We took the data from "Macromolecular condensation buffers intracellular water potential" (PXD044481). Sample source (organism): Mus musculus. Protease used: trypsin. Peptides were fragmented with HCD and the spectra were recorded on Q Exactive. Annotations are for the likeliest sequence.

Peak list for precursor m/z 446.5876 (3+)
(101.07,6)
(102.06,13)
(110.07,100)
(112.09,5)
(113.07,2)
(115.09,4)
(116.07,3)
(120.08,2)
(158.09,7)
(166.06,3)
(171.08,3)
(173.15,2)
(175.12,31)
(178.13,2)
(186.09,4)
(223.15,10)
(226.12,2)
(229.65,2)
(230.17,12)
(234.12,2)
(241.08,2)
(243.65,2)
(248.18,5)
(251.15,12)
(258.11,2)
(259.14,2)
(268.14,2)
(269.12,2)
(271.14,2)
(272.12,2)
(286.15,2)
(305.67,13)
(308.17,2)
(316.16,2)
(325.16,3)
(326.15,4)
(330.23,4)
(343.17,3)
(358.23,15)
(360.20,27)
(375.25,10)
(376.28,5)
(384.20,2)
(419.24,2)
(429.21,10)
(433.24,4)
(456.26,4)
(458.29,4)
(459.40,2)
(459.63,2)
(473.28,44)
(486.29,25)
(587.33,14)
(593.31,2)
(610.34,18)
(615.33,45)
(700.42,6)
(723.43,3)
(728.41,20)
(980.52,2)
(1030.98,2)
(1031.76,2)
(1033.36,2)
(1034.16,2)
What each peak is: 101.07 immonium Q | 102.06 immonium E | 110.07 immonium H | 112.09 immonium R-17 | 158.09 y1-17 | 175.12 y1 | 186.09 GQ internal | 223.15 LH-28 internal | 230.17 tag ion | 251.15 LH internal | 258.11 QE internal | 286.15 y2-17 | 305.67 y5(2+) | 308.17 HLG internal | 330.23 a1 | 343.17 y3-17 | 358.23 b1 | 360.20 y3 | 433.24 b5(2+) | 456.26 y4-17 | 458.29 a2 | 473.28 y4 | 486.29 b2 | 587.33 a3 | 593.31 y5-17 | 610.34 y5 | 615.33 b3 | 700.42 a4 | 723.43 y6 | 728.41 b4 | 980.52 y8
Candidate: [TMT6plex]-QQELHLGQR (almost certain)
Formula: C54[13C]4H97N18[15N]O17 | Share of listed intensity explained: 83% | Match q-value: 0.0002 | Precursor neutral mass: 1336.741 Da